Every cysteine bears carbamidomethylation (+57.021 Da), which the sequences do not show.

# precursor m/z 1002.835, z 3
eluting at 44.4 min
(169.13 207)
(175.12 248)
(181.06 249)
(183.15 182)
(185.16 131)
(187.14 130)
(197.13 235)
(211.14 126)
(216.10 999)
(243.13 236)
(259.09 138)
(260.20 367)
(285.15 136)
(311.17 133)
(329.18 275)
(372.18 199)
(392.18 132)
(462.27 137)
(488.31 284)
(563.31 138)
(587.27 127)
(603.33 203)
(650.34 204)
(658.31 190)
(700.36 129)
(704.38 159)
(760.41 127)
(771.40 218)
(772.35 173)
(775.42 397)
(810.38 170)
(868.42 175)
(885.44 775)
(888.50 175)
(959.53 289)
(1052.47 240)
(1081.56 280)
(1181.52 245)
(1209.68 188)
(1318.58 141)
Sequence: SQIEEYLDFYGGPGIQHIAIATDDIIK (0.90)
Modifications: none | Theoretical neutral mass: 3005.5022 Da | Intensity explained: 48% | Cleavages seen: 12 of 26 | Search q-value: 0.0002 | Source protein: 4-hydroxyphenylpyruvate dioxygenase (Fjoh_0729, A5FM06) | Species: Flavobacterium johnsoniae | Stretches of unproven order: S1-Q2, Y6-Q16, H17-I18, I26-K27
Interpreted peaks: 187.14 is y3²⁺ | 216.10 is b2 | 243.13 is int IE | 259.09 is int EE | 260.20 is y2 | 311.17 is b3-H2O | 329.18 is b3 | 372.18 is int IEE | 392.18 is int YLD | 488.31 is y4 | 587.27 is b5 | 603.33 is y5 | 704.38 is y6 | 775.42 is y7 | 888.50 is y8 | 959.53 is y9 | 1209.68 is y11

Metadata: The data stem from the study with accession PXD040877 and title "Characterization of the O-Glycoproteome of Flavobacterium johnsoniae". This one is from Flavobacterium johnsoniae UW101. Experimental condition: strain: UW101; material: soluble fraction; extract: SDS-PAGE gel bands, trypsin digest. Proteins were subjected to digestion with trypsin. MS instrument: Orbitrap Fusion Lumos.